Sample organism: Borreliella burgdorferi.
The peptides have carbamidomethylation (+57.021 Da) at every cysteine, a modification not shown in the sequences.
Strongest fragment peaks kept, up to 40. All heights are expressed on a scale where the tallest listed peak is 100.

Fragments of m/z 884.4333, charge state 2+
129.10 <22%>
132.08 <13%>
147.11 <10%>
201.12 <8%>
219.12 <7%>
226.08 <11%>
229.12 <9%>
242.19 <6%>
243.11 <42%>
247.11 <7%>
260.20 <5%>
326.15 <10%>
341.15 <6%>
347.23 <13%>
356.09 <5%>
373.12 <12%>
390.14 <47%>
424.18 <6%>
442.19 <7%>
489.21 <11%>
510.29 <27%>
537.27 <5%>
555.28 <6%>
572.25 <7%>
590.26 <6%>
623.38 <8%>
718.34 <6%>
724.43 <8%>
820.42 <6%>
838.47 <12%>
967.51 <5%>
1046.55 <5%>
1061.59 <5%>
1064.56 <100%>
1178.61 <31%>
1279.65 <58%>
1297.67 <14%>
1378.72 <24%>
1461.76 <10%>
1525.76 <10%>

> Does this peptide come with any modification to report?
Yes. Reportable: oxidation on M3.

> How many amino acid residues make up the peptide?
Number of residues: 15.

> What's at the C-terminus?
K = lysine.

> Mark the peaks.
y1-H2O+ (129.10), y1+ (147.11), internal VT (201.12), internal M(+15.99)V-CO (219.12), b2-NH3+ (226.08), y2-H2O+ (242.19), b2+ (243.11), internal M(+15.99)V (247.11), y2+ (260.20), b3-CH4SO+ (326.15), internal NPE (341.15), y3+ (347.23), b3-NH3+ (373.12), b3+ (390.14), internal TNPE (442.19), b4+ (489.21), y4+ (510.29), internal PENTI (555.28), b5-H2O+ (572.25), b5+ (590.26), y5+ (623.38), internal PENTIY (718.34), y6+ (724.43), y7+ (838.47), y8+ (967.51), y9-H2O+ (1046.55), y9+ (1064.56), y10+ (1178.61), y11+ (1279.65), y12+ (1378.72), y13-CH4SO+ (1461.76), y13+ (1525.76)

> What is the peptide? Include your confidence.
NQM(+15.99)VTNPENTIYSIK, very strong

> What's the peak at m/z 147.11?
For m/z 147.11, the assignment is y1+: the last residue (K), charge 1+.

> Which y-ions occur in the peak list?
y1, y2, y3, y4, y5, y6, y7, y8, y9, y10, y11, y12 and y13.